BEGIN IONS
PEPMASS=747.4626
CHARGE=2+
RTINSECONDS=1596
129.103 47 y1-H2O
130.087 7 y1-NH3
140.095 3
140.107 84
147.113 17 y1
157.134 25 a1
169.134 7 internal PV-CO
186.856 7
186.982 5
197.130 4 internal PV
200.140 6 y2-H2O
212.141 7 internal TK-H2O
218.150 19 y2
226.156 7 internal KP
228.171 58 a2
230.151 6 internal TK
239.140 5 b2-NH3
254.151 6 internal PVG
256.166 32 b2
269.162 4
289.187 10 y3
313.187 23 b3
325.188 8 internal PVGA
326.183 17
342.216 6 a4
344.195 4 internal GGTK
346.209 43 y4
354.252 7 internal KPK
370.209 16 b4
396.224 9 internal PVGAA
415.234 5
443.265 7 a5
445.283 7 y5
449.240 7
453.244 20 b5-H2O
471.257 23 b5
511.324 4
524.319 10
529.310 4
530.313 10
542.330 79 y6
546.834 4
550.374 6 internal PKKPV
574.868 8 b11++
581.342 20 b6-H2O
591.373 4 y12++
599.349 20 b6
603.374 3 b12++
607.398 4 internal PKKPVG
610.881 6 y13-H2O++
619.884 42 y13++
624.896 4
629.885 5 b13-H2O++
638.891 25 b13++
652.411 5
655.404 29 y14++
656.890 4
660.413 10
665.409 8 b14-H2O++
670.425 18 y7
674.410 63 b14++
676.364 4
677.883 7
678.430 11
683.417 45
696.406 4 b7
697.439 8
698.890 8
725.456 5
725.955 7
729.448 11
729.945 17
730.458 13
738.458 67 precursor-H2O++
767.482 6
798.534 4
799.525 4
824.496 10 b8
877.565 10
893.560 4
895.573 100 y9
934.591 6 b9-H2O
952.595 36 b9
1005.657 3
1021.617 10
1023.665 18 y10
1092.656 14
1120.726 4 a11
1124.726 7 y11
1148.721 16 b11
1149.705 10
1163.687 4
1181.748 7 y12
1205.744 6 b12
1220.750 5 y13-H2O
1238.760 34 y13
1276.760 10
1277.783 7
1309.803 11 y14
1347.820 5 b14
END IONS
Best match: K[+56.0262]AGGTKPKKPVGAAK
Probability: 85%
Also possible: other [15%]
Molecular formula: C67H120N20O18; Calculated mass: 1492.9089 Da; Precursor mass error: +1.1 ppm; Cleavages seen: 14 of 14; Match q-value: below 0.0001; Protein match: Histone H1.2 (H1-2, P16403); Protein positions: 122-136; Organism: Homo sapiens; Order taken from the database: none

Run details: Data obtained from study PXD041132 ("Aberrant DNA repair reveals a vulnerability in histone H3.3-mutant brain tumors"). Material from Homo sapiens was analysed. Conditions of this sample: strain: U2OS; material: cells (histone gel bands from total extract). Protease for the digest: trypsin. The peptide ions were fragmented by HCD; the mass spectrometer was Q Exactive HF.